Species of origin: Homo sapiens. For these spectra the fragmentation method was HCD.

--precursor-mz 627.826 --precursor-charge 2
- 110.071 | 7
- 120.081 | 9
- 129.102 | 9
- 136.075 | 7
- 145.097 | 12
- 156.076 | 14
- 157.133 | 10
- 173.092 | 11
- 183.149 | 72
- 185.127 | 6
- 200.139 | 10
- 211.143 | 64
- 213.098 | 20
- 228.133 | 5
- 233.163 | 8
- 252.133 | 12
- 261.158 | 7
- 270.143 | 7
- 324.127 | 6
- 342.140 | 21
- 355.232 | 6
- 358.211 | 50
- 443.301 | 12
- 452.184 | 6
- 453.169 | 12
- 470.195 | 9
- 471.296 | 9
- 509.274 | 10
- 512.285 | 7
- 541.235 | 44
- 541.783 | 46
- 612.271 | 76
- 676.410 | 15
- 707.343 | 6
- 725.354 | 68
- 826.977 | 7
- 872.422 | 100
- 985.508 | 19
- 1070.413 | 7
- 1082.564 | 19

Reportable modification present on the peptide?
Negative.

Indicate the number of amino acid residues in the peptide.
Residue count: 12.

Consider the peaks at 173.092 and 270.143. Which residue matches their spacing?
Delta = 97.051; match: proline (P) (residue mass 97.053).

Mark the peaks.
imm(H) 110.071, imm(F) 120.081, a2 145.097, y1 156.076, internal IA-CO 157.133, b2 173.092, internal PL-CO 183.149, internal IA 185.127, internal PL 211.143, y2 213.098, internal LF-CO 233.163, b3-H2O 252.133, internal LF 261.158, b3 270.143, y3-H2O 324.127, y3 342.140, internal PLF 358.211, y4-H2O 452.184, y4-NH3 453.169, y4 470.195, internal PLFI 471.296, b5-H2O 512.285, y5 541.235, y10(2+) 541.783, y6 612.271, y7-H2O 707.343, y7 725.354, y8 872.422, y9 985.508, y10 1082.564

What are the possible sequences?
ATPLFIAAQEGH
Confidence: very strong
Alternatives: nothing close

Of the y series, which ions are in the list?
y1, y2, y3, y4, y5, y6, y7, y8, y9 and y10.

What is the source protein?
Ankyrin repeat and SOCS box protein 3 (ASB3, Q9Y575), residues 213 to 224.

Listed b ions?
b2 and b3.